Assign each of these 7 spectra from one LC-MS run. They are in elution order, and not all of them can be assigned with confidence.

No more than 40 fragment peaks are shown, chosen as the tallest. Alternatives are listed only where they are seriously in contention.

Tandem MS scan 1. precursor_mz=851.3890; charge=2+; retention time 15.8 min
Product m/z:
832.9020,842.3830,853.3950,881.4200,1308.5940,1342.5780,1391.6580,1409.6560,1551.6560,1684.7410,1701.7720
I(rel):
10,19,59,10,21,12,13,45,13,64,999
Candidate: YETAQNNGAAHFLEH
Confidence in the match: possible
Labelled peaks: 842.3830 = parent-H2O++; 881.4200 = y8; 1308.5940 = y12; 1391.6580 = y13-H2O; 1409.6560 = y13; 1701.7720 = parent

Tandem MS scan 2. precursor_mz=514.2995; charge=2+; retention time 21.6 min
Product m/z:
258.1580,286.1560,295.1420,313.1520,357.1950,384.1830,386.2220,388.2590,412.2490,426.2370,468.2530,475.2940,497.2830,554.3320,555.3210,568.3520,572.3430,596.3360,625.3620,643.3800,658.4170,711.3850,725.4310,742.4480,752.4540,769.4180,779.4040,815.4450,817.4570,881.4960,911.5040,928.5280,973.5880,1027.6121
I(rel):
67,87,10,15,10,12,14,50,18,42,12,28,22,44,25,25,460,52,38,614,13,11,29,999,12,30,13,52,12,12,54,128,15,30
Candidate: VWVAPSQLK
Confidence in the match: confident
Share of listed intensity explained: 87% | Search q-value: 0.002 | Termini: one end was not made by the enzyme
Labelled peaks: 258.1580 = a2; 286.1560 = b2; 295.1420 = int PSQ-H2O; 313.1520 = int PSQ; 357.1950 = int WVA; 388.2590 = y3; 426.2370 = int PSQL; 475.2940 = y4; 554.3320 = y5-H2O; 555.3210 = y5-NH3; 572.3430 = y5; 643.3800 = y6; 742.4480 = y7; 881.4960 = b8; 911.5040 = y8-NH3; 928.5280 = y8

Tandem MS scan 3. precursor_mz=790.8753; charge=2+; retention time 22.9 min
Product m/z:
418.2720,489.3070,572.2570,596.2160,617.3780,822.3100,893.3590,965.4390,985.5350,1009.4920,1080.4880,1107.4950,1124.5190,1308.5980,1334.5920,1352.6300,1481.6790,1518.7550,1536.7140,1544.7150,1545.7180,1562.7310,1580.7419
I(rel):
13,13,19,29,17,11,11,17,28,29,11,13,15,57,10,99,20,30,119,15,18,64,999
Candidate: VEDIDPEAAQAGLTK with an aluminium ion in place of three protons (+23.958 Da); the site is not settled
Confidence in the match: probable
Labelled peaks: 418.2720 = y4; 489.3070 = y5; 596.2160 = b5; 822.3100 = b7; 893.3590 = b8; 985.5350 = y10; 1107.4950 = y11-NH3; 1124.5190 = y11; 1352.6300 = y13; 1481.6790 = y14; 1580.7419 = parent

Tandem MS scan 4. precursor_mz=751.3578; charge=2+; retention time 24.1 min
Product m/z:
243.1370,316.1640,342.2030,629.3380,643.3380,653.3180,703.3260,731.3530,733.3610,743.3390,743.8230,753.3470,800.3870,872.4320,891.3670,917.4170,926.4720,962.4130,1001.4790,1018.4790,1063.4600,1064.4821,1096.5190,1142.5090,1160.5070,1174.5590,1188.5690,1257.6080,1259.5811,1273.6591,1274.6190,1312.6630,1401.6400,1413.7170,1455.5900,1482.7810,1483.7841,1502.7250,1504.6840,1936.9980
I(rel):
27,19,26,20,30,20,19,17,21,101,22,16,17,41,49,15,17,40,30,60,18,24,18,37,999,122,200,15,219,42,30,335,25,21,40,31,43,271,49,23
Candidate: EIVPTAYM(+15.99)YAN(+0.98)GR
Confidence in the match: possible
Labelled peaks: 243.1370 = b2; 342.2030 = b3; 891.3670 = y7; 962.4130 = y8; 1063.4600 = y9; 1096.5190 = y10-CH4SO; 1142.5090 = y10-H2O; 1160.5070 = y10; 1259.5811 = y11

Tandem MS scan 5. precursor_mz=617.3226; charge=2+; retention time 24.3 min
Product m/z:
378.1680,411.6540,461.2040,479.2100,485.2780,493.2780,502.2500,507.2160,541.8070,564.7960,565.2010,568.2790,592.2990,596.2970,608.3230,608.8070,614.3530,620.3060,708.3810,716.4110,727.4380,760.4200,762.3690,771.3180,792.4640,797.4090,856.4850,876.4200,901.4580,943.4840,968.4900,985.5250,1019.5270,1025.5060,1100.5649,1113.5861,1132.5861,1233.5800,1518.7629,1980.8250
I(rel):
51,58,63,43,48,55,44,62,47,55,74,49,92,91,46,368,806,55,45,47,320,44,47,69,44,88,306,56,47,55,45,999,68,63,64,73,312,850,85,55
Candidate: TFEELPVAAQ(+0.98)K
Confidence in the match: probable
Share of listed intensity explained: 56% | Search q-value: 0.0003
Labelled peaks: 378.1680 = b3; 507.2160 = b4; 608.3230 = parent-H2O++; 608.8070 = parent-NH3++; 614.3530 = y6; 727.4380 = y7; 856.4850 = y8; 968.4900 = y9-NH3; 985.5250 = y9; 1132.5861 = y10

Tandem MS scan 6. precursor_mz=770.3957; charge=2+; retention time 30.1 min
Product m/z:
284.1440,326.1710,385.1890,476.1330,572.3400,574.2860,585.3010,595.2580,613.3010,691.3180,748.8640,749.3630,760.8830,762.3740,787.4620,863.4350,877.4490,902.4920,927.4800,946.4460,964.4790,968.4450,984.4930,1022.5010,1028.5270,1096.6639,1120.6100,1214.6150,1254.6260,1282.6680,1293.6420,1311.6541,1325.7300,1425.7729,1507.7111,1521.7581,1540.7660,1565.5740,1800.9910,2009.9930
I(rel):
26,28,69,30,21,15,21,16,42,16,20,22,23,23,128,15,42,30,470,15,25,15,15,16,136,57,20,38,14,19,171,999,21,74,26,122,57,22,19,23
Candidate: DLPWTPEEPQTVK
Confidence in the match: probable
Share of listed intensity explained: 68% | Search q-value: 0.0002 | Termini: one end was not made by the enzyme
Labelled peaks: 326.1710 = b3; 385.1890 = int PWT; 572.3400 = y5; 585.3010 = a5; 613.3010 = b5; 927.4800 = y8; 968.4450 = b8; 1028.5270 = y9; 1214.6150 = y10; 1293.6420 = y11-H2O; 1311.6541 = y11

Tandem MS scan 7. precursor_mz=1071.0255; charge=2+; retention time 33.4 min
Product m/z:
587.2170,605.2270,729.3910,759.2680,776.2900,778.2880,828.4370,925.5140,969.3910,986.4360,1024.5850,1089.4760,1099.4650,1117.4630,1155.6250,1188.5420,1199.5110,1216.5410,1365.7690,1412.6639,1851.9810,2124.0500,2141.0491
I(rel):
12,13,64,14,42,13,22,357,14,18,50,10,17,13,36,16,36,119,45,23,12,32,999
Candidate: EC(+57.02)VDTGNPIMVPVGPETLGR
Confidence in the match: probable
Share of listed intensity explained: 97% | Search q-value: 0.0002 | Termini: one end was not made by the enzyme
Labelled peaks: 587.2170 = b5-H2O; 605.2270 = b5; 729.3910 = y7; 759.2680 = b7-NH3; 776.2900 = b7; 925.5140 = y9; 969.3910 = b9-NH3; 986.4360 = b9; 1024.5850 = y10; 1089.4760 = a10; 1099.4650 = b10-H2O; 1117.4630 = b10; 1155.6250 = y11; 1188.5420 = a11; 1199.5110 = b11-NH3; 1216.5410 = b11; 1365.7690 = y13; 1412.6639 = b13; 1851.9810 = y18; 2141.0491 = parent

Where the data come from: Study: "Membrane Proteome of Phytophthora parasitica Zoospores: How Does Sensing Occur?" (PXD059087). The biological material was derived from Phytophthora nicotianae. Protein cleavage by trypsin. MS used: timsTOF Pro.